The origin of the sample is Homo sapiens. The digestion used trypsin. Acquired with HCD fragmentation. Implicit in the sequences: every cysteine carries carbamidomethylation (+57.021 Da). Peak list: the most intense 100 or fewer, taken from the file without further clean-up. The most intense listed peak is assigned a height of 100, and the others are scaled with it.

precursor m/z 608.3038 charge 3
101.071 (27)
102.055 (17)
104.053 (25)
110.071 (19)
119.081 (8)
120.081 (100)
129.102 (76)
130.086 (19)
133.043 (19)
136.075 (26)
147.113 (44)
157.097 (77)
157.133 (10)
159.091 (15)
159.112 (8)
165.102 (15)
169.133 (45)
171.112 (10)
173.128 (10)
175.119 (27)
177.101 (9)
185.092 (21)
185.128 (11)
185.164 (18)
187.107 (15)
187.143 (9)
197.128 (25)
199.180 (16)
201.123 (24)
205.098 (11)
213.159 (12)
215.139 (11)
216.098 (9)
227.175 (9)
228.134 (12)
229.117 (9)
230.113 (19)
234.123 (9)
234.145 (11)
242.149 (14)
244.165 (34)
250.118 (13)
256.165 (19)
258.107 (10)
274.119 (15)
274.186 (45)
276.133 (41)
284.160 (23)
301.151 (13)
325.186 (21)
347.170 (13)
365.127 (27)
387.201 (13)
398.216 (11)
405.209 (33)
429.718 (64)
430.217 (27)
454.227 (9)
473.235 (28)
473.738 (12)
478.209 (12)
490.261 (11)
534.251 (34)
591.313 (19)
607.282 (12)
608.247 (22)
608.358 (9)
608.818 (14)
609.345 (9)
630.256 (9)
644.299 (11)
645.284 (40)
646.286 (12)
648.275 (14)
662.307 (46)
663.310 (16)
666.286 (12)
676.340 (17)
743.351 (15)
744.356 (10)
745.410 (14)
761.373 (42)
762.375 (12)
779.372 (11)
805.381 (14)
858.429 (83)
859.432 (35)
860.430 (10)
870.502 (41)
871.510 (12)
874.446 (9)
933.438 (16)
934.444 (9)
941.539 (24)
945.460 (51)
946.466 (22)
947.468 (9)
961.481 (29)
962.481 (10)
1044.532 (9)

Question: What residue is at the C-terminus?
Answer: Lysine, written K.

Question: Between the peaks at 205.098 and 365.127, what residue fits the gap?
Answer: With a residue mass of 160.031, cysteine (C) with carbamidomethylation matches the gap of 160.029.

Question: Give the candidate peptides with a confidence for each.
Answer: FGCISTLVSPVQEGNSK 0.99

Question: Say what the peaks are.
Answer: imm Q = 101.071 | imm E = 102.055 | imm F = 120.081 | y1-H2O = 129.102 | y1-NH3 = 130.086 | imm C(cam) = 133.043 | y1 = 147.113 | a2 = 177.101 | b2 = 205.098 | y2 = 234.145 | VSP internal = 284.160 | PVQ internal = 325.186 | b3 = 365.127 | y4-H2O = 387.201 | y4 = 405.209 | y8 2+ = 429.718 | y8 2+ isotope = 430.217 | PVQE internal = 454.227 | y9 2+ = 473.235 | y9 2+ isotope = 473.738 | b4 = 478.209 | y5 = 534.251 | y6-H2O = 644.299 | y6-NH3 = 645.284 | y6-NH3 isotope = 646.286 | b6-H2O = 648.275 | y6 = 662.307 | y6 isotope = 663.310 | b6 = 666.286 | y7 = 761.373 | y7 isotope = 762.375 | b7 = 779.372 | y8 = 858.429 | y8 isotope = 859.432 | y8 2nd isotope = 860.430 | y9 = 945.460 | y9 isotope = 946.466 | y9 2nd isotope = 947.468 | y10 = 1044.532
Apparently also in the isolation window: TQALQNTMQEWTDVR (3+, m/z 607.62): y1 = 175.119 | b2 = 230.113 | y2 = 274.186 | b3 = 301.151 | y4 = 490.261 | y5 = 676.340 | y6 = 805.381 | y7 = 933.438